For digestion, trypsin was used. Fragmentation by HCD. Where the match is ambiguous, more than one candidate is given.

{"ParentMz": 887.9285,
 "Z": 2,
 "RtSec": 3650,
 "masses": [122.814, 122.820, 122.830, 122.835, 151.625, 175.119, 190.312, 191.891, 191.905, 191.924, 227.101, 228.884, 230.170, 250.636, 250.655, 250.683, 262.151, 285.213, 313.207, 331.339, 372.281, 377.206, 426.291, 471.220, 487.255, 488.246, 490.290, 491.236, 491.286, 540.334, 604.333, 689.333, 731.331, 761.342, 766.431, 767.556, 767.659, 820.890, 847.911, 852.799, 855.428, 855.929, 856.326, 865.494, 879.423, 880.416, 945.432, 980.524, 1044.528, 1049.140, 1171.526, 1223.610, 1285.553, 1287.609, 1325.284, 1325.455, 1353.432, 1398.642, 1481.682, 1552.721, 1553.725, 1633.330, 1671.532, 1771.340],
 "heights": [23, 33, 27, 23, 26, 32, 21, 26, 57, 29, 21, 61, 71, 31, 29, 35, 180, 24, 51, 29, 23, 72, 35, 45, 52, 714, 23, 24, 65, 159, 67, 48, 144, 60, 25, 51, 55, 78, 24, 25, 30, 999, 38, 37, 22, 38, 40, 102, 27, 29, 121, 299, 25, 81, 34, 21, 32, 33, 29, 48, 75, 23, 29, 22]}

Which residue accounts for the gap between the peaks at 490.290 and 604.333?
The separation is 114.043, consistent with asparagine (N) at residue mass 114.043.

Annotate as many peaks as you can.
175.119 [y1+], 262.151 [y2+], 488.246 [y4+], 731.331 [y6+], 945.432 [y8+], 1171.526 [y10+], 1398.642 [y12+], 377.206 [b1+], 490.290 [b2+], 604.333 [b3+], 1044.528 [b7+], 1287.609 [b9+], 471.220 [y4-NH3+], 426.291 [b2-CH4SO+], 540.334 [b3-CH4SO+], 766.431 [b5-CH4SO+], 865.494 [b6-CH4SO+], 980.524 [b7-CH4SO+], 1223.610 [b9-CH4SO+], 855.929 [precursor-CH4SO++], 230.170 [tag ion]

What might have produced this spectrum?
(+229.16)-M(+15.99)LNPEVDQDPESR [very strong, 99%]